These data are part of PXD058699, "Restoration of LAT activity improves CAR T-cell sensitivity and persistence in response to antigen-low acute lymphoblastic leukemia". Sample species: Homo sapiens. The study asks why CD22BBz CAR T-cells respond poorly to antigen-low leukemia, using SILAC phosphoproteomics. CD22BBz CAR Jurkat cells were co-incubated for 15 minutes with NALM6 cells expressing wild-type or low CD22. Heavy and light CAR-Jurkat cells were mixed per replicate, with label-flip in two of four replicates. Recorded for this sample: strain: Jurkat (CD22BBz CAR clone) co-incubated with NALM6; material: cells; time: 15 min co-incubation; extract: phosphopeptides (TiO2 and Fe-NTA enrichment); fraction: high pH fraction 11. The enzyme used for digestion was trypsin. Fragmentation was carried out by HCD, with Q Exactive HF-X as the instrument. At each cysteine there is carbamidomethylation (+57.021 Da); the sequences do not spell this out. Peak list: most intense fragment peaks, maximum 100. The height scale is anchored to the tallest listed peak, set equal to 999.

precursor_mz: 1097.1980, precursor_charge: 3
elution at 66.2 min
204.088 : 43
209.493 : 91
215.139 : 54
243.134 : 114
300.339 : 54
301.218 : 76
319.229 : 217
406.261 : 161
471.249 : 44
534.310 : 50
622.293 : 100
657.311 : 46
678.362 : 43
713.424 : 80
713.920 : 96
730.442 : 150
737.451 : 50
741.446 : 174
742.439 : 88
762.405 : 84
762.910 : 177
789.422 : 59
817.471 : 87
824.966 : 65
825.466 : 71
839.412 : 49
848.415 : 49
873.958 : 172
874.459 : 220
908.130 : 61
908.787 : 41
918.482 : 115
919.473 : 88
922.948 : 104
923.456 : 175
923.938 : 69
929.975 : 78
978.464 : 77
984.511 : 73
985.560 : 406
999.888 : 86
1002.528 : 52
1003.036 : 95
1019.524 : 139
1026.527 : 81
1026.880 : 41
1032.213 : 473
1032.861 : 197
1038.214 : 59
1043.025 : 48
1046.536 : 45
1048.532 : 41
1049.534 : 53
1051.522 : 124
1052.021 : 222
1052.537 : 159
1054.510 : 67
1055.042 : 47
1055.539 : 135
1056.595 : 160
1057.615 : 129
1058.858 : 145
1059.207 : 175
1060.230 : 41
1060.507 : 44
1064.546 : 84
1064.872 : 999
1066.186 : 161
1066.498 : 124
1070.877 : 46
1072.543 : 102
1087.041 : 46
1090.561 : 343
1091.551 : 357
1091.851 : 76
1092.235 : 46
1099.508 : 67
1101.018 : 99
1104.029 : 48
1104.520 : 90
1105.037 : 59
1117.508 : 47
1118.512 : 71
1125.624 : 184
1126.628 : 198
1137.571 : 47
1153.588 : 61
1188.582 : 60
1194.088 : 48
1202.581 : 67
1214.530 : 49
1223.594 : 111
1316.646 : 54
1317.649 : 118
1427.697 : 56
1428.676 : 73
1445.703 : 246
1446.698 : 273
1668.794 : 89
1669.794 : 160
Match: LELDGEK[Label:2H(4)]ETAPEEPGS[Phospho]PAK[Label:2H(4)]S[Phospho]APASPVQSPAK[Label:2H(4)]
Certainty: 99%
PTMs: a SILAC label on K7, phosphorylation on S16, a SILAC label on K19, phosphorylation on S20 and a SILAC label on K31; Calculated monoisotopic mass: 3288.5593 Da; Explained intensity: 47%; Backbone bonds with an ion: 19 of 30; Protein's organism: Homo sapiens; Neutral mass: 3288.572 Da; Residues the ladder does not order: L1-E2, L3-D4, G5-E6, P11-E12, P14-S16, P17-A18, P22-A23, P25-V26, P29-K31
Peak annotations:
215.139 a2+
243.134 b2+
301.218 y3-H2O+
319.229 y3+
406.261 y4+
471.249 b4+
534.310 y5+
622.293 internal-PGS[Phospho]PAK[Label:2H(4)]
657.311 b6+
678.362 y13++
713.424 y7-NH3+
730.442 y7+
762.405 y15++
789.422 b7+
817.471 y8+
873.958 y18-H3PO4++
874.459 y18-H3PO4++ isotope
918.482 b8+
922.948 y18++
923.456 y18++ isotope
978.464 y19-H2O++
985.560 y10+
1019.524 b9+
1051.522 y21-H3PO4++
1052.021 y21-H3PO4++ isotope
1056.595 y11+
1064.546 precursor-H3PO4+++
1072.543 b10-H2O+
1087.041 y22-H3PO4++
1090.561 b10+
1104.029 b21-H3PO4++
1117.508 b20++
1125.624 y12-H3PO4+
1126.628 y12-H3PO4+ isotope
1137.571 y23-H3PO4++
1223.594 y12+
1316.646 b12+
1427.697 b13-H2O+
1428.676 b13-NH3+
1445.703 b13+
1446.698 b13+ isotope
1668.794 b16-H3PO4+
1669.794 b16-H3PO4+ isotope